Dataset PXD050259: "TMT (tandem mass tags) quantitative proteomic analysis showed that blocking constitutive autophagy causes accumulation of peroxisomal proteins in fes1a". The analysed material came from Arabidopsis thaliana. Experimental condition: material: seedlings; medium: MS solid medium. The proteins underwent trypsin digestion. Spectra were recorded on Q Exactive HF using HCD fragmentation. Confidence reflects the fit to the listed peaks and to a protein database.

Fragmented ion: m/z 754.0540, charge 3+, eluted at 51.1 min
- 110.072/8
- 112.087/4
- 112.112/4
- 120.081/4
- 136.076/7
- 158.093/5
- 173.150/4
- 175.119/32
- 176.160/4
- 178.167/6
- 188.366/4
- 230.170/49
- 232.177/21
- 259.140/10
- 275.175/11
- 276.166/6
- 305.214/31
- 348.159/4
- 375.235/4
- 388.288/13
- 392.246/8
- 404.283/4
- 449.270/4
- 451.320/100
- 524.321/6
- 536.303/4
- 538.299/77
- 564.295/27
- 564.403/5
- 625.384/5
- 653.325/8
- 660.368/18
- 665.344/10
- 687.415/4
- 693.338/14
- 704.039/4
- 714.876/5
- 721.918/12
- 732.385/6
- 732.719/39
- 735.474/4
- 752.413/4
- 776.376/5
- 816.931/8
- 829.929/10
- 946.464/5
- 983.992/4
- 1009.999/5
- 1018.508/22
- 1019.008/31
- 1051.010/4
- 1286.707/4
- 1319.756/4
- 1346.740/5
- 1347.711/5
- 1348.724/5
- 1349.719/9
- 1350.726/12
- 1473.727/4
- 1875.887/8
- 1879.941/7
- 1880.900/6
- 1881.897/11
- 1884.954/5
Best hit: [TMTpro]-SGDEM[Oxidation]TSFK[TMTpro]DYVTR
Probability correct: 99%
Elemental formula: C85[13C]14H156N20[15N]4O33S
Precursor mass error: +2.8 ppm
Backbone bonds with an ion: 10 of 13
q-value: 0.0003
Precursor neutral mass: 2259.140 Da
Residues whose order the peaks leave open: M5-T6, S7-K9
Fragment annotation: 112.087 is immonium R-NH3, 120.081 is immonium F, 136.076 is immonium Y, 158.093 is y1-NH3, 175.119 is y1, 259.140 is y2-NH3, 276.166 is y2, 305.214 is cleaved tag, 375.235 is y3, 392.246 is b1, 449.270 is b2, 536.303 is a3, 538.299 is y4, 564.295 is b3, 653.325 is y5, 660.368 is y8++, 665.344 is a4, 693.338 is b4, 732.719 is prec-CH4SO+++, 776.376 is b5-CH4SO, 983.992 is b12-H2O++